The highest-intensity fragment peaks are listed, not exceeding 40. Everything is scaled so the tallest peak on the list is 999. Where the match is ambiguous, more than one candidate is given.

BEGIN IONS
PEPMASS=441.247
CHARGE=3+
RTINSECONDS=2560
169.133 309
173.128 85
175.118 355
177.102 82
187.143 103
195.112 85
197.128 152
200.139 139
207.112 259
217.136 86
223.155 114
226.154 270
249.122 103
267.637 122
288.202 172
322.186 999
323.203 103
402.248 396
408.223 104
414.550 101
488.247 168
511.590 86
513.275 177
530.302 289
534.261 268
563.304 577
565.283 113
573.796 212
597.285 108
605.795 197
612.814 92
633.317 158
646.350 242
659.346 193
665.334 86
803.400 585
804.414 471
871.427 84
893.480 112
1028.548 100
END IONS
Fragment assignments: 169.13 (a2+), 175.12 (y1+), 195.11 (internal-PP), 197.13 (b2+), 226.15 (internal-PK), 267.64 (y4++), 322.19 (y2+), 408.22 (y11+++), 534.26 (y4+), 563.30 (y10++), 803.40 (y7+), 1028.55 (y9+)
Peptide: VPPPKPATPDFR [0.99]
PTMs: none; Chemical formula: C62H96N16O16; Calculated mass: 1320.7190 Da; Matched intensity: 46%; Cleavages seen: 7 of 11; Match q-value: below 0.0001; Species: Homo sapiens
Probably mixed in: IKFEM(+15.99)EQNLR (3+, m/z 441.90): 288.20 (y2+), 402.25 (y3+), 530.30 (y4+), 659.35 (y5+), 665.33 (b5+)

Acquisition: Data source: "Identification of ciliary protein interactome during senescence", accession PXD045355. Derived from Homo sapiens. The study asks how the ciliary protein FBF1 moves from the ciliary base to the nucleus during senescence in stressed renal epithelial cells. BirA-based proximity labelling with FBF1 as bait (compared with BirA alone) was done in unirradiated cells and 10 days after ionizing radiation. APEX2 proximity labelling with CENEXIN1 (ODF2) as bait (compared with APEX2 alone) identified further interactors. Sample conditions: strain: RPTEC/TERT1; material: renal proximal tubular epithelial cells; genotype: APEX2 only; extract: streptavidin enrichment of biotinylated proteins. Proteolysis was carried out with trypsin. Spectra were acquired on Q Exactive.